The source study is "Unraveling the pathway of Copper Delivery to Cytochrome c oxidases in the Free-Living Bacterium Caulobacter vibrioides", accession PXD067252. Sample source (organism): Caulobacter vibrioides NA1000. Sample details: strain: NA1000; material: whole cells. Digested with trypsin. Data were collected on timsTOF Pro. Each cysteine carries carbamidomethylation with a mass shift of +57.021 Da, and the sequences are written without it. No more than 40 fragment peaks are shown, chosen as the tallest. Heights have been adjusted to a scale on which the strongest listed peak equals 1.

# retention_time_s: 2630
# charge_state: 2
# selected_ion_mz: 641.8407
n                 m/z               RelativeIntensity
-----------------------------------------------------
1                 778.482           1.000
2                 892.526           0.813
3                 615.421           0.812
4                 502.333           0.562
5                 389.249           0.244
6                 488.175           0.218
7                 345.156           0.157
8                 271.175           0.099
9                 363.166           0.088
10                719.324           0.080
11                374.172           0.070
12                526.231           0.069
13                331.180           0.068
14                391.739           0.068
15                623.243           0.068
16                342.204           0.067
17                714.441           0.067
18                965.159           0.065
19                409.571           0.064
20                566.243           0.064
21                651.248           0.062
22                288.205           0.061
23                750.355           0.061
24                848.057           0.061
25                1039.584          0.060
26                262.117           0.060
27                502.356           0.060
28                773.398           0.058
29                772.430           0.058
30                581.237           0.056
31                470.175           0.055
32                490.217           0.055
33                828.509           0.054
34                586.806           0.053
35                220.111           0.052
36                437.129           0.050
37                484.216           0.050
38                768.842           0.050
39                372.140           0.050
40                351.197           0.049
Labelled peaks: 288.21 = y2; 389.25 = y3; 502.33 = y4; 615.42 = y5; 778.48 = y6; 892.53 = y7; 1039.58 = y8; 271.18 = y2-NH3; 488.18 = b5-NH3; 651.25 = b6-NH3; 262.12 = internal-FN
Proposed peptide: GDAFNYLLTLR
Est. probability: 0.99
Intensity explained: 68%
Bond coverage: 7 of 10
Protein match: TVP38/TMEM64 family membrane protein (CCNA_00563, A0A0H3C414)
Taxon: Caulobacter vibrioides